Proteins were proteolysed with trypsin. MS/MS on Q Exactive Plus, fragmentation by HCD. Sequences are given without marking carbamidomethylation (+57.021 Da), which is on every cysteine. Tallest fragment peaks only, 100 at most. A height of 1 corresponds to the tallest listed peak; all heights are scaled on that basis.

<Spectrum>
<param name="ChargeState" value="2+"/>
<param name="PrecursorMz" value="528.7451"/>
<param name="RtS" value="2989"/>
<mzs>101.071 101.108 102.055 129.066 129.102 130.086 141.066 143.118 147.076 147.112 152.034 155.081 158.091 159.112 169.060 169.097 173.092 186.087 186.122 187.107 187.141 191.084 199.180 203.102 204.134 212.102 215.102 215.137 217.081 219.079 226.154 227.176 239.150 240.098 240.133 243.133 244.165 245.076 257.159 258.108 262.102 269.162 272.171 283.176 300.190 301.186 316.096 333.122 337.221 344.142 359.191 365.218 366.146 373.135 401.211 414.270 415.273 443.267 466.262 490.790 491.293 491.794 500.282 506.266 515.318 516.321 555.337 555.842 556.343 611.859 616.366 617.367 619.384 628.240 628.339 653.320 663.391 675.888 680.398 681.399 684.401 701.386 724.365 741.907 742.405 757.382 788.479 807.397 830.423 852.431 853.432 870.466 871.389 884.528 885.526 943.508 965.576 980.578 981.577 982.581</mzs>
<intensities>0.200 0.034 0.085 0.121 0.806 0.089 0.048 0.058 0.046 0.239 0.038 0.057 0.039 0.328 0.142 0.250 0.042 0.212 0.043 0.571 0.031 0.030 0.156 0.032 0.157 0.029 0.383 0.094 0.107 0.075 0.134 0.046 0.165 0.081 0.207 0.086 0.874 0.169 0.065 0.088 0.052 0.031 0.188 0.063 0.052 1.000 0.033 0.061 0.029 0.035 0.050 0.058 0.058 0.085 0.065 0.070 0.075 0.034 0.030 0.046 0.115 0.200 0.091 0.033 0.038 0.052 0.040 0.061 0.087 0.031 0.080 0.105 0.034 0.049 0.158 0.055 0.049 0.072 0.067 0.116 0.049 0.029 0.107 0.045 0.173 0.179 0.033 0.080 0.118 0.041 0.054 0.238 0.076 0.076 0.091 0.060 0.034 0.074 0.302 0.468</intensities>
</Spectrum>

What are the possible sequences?
  GQM(ox)AFFDPK: 0.99

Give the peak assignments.
147.112: y(1), 244.165: y(2), 359.191: y(3), 724.365: y(6), 186.087: b(2), 333.122: b(3), 129.102: y(1)-18, 130.086: y(1)-17, 226.154: y(2)-18, 807.397: y(7)-64, 169.060: b(2)-17, 316.096: b(3)-17, 158.091: a(2), 101.071: Q immonium, 101.108: K immonium
Apparently also in the isolation window: VDEQKPPGITTLPGK, 3+, precursor 527.29. Ions: 204.134: y(2), 215.102: b(2), 301.186: y(3), 344.142: b(3), 414.270: y(4), 515.318: y(5), 616.366: y(6), 980.578: y(10)